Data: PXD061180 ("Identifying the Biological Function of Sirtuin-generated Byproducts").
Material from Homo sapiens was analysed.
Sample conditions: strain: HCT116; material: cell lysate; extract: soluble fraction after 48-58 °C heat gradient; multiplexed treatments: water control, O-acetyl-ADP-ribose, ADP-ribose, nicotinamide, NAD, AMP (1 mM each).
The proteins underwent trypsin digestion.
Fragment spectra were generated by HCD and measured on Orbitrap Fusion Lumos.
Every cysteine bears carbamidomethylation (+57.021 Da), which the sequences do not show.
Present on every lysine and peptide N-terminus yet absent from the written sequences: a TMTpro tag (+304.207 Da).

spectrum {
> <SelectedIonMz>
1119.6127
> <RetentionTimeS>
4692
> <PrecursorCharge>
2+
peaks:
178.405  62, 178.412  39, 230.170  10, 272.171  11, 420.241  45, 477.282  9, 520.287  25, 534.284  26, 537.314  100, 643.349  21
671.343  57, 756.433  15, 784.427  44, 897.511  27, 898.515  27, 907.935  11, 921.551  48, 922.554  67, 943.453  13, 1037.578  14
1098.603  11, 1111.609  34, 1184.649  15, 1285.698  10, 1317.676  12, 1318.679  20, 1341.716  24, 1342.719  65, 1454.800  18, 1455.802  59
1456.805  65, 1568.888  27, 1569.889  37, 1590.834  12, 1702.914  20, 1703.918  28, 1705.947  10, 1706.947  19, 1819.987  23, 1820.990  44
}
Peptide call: DNHLLGTFDLTGIPPAPR
Assignment confidence: strong, 90%
Mods: only the fixed ones; Molecular formula: C95[13C]7H161N25[15N]2O29; Precursor error: -0.9 ppm; Explained intensity: 43%; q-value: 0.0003; Organism: Homo sapiens; Precursor neutral mass: 2237.211 Da; Residues whose order the peaks leave open: G6-D9, L10-I13, P14-A16, P17-R18
Fragment assignments: 272.171 y2 +PR, 537.314 y5 +PPA, 921.551 y9, 1341.716 y13, 1454.800 y14 +L, 420.241 b1 +D, 534.284 b2 +N, 671.343 b3 +H, 784.427 b4 +L, 897.511 b5 +L, 1317.676 b9, 520.287 y5-17, 1037.578 b7-18, 1184.649 b8-18, 643.349 a3, 756.433 a4, 898.515 b5 M+1